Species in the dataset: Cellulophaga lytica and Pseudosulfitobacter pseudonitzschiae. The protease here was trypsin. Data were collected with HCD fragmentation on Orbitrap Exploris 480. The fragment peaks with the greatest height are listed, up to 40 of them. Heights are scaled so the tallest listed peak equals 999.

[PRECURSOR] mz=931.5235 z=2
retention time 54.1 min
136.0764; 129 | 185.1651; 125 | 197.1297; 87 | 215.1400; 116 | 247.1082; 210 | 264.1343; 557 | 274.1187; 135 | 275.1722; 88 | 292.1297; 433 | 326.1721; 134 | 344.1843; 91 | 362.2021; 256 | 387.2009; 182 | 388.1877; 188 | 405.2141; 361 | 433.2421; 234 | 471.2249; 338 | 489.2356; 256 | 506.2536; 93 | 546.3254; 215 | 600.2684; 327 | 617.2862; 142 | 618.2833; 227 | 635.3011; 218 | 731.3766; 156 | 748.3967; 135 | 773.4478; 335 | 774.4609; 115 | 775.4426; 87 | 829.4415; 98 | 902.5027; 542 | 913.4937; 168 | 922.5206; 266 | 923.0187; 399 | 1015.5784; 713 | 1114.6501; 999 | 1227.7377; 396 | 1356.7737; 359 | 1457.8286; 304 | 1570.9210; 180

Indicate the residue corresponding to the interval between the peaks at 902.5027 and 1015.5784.
gap=113.0757; residue=leucine or isoleucine (L/I); residue mass=113.0841

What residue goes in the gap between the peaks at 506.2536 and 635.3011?
The separation is 129.0475, consistent with glutamate (E) at residue mass 129.0426.

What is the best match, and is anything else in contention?
QYLTEIVIENILASGAK
Certainty: 99%

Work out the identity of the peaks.
136.08 is Imm-Y, 197.13 is internal LT-H2O, 215.14 is internal LT, 264.13 is a2, 274.12 is b2-H2O, 275.17 is y3, 292.13 is b2, 326.17 is internal LTE-H2O, 344.18 is internal LTE, 362.20 is y4, 387.20 is b3-H2O, 388.19 is b3-NH3, 405.21 is b3, 433.24 is y5, 489.24 is b4-NH3, 506.25 is b4, 546.33 is y6, 617.29 is b5-H2O, 618.28 is b5-NH3, 635.30 is b5, 748.40 is b6, 773.45 is y8, 829.44 is b7-H2O, 902.50 is y9, 922.52 is prec-H2O^2, 923.02 is prec-NH3^2, 1015.58 is y10, 1114.65 is y11, 1227.74 is y12, 1356.77 is y13, 1457.83 is y14, 1570.92 is y15

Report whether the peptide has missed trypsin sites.
Count: 0.

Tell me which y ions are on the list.
y3, y4, y5, y6, y8, y9, y10, y11, y12, y13, y14 and y15.